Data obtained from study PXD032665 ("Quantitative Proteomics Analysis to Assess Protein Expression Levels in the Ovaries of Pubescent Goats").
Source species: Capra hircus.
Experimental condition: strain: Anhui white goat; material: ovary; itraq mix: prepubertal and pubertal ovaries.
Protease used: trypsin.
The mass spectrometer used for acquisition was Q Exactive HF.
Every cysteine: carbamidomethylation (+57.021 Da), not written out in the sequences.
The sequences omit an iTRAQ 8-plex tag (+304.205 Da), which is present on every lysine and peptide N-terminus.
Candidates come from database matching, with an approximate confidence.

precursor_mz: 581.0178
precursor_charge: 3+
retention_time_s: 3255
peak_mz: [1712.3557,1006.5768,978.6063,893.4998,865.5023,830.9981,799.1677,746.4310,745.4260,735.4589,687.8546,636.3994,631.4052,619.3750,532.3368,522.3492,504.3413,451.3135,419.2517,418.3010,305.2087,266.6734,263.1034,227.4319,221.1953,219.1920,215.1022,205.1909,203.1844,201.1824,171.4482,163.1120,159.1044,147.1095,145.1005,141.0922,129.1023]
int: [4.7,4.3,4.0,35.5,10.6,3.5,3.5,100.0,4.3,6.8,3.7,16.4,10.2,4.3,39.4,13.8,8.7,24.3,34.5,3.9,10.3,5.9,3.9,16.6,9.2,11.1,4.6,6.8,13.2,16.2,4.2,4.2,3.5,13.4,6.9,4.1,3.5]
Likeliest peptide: NLVDFIVNAK [almost certain]
Modifications: only the fixed ones
Calculated mass: 1740.0395 Da
Explained intensity: 68%
Backbone bonds with an ion: 9 of 9
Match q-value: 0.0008
From protein: PWWP domain containing 3B (PWWP3B, A0A452DTI9)
Location: 553-562
Organism: Capra hircus
Order taken from the database: none
Labelled peaks: 215.1022 [int. VD], 305.2087 [tag ion], 419.2517 [b1+], 451.3135 [y1+], 504.3413 [a2+], 522.3492 [y2+], 532.3368 [b2+], 619.3750 [y3-NH3+], 631.4052 [b3+], 636.3994 [y3+], 735.4589 [y4+], 746.4310 [b4+], 865.5023 [a5+], 893.4998 [b5+], 1006.5768 [b6+]